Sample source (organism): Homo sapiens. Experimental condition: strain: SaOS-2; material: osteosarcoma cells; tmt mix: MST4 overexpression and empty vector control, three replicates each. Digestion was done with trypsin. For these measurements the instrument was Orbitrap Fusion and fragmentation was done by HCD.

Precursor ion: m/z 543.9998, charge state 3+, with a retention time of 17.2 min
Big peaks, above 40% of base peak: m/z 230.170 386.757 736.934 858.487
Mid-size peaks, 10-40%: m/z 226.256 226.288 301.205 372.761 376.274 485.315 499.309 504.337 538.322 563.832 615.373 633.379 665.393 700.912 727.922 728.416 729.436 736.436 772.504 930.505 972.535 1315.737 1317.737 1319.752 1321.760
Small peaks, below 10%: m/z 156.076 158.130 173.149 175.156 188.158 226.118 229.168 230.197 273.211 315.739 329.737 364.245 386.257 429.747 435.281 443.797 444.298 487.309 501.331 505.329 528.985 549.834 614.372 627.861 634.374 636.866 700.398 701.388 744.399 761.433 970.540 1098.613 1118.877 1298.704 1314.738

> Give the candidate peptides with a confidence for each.
[+229.1629]-AK[+229.1629]NPQEQK[+229.1629]
Reliability: confident, 99%

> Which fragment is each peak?
230.170: cleaved tag, 273.211: a1, 301.205: b1, 329.737: b2++, 376.274: y1, 386.757: b3++, 429.747: y5++, 435.281: b4++, 487.309: y2-NH3, 499.309: b5++, 504.337: y2, 538.322: p-NH3+++, 563.832: b6++, 615.373: y3-H2O, 627.861: b7++, 633.379: y3, 665.393: y7++, 744.399: y4-NH3, 761.433: y4, 772.504: b3, 858.487: y5, 972.535: y6

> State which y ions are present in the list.
y1, y2, y3, y4, y5, y6 and y7.